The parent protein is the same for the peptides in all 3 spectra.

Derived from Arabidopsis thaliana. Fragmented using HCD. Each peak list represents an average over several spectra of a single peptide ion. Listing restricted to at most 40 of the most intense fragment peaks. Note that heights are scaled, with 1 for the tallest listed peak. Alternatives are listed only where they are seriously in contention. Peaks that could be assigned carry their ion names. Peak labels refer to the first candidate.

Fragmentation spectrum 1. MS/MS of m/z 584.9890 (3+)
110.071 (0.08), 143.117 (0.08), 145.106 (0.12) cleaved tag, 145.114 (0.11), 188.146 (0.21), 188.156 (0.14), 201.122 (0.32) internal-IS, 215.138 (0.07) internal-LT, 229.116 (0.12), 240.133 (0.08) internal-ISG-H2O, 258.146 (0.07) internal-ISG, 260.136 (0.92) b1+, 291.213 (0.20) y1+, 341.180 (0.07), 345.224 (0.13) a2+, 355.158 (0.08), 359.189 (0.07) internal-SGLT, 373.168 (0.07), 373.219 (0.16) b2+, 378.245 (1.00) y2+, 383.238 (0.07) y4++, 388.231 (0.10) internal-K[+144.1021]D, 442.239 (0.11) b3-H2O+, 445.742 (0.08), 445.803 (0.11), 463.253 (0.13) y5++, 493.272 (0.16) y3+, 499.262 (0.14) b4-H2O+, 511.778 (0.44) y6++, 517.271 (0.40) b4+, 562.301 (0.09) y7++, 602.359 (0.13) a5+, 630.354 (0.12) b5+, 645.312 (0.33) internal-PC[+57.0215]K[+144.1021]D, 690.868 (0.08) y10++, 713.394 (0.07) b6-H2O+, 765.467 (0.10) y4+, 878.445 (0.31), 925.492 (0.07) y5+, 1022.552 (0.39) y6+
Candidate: [+144.1021]-DISGLTPC[+57.0215]K[+144.1021]DSK[+144.1021]
Reliability: 0.99

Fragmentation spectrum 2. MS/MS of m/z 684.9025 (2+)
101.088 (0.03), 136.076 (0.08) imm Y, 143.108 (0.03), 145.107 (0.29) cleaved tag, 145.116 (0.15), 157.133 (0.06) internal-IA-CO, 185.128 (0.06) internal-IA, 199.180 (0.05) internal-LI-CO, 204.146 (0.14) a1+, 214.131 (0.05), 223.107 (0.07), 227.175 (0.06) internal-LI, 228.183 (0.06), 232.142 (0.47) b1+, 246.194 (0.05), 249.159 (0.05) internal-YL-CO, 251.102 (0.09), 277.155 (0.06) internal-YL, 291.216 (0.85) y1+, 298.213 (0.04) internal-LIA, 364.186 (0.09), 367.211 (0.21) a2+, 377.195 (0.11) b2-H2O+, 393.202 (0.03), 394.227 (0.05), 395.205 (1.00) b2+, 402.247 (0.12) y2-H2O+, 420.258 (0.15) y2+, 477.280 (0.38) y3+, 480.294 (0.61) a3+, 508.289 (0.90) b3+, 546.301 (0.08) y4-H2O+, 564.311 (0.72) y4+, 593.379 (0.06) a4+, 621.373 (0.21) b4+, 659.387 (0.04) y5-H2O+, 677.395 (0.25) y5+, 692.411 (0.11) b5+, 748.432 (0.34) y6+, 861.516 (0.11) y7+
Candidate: [+144.1021]-SYLIAISGEK[+144.1021]
Reliability: 0.99

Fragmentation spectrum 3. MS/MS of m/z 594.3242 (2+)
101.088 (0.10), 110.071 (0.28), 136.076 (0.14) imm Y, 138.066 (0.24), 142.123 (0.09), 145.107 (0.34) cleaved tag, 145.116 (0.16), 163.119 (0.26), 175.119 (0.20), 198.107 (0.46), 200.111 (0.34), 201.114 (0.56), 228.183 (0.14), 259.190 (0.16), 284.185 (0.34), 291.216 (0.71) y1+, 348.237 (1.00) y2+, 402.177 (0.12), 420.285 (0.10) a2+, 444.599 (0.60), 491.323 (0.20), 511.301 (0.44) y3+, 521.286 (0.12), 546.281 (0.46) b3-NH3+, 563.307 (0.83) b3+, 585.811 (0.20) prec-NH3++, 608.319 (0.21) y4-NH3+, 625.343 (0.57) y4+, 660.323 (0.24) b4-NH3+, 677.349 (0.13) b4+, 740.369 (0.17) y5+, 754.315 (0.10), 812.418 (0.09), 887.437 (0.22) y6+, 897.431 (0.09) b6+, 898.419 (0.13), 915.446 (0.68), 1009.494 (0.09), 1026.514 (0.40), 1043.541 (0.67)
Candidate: [+144.1021]-RFDNYGK[+144.1021]
Reliability: 0.99

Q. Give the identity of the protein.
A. Photosystem I reaction center subunit III, chloroplastic (PSAF, Q9SHE8).

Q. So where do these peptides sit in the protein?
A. DISGLTPCKDSK (68-79), RFDNYGK (119-125), SYLIAISGEK (170-179).

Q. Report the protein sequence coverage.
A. covered=29; length=221 residues; coverage=13%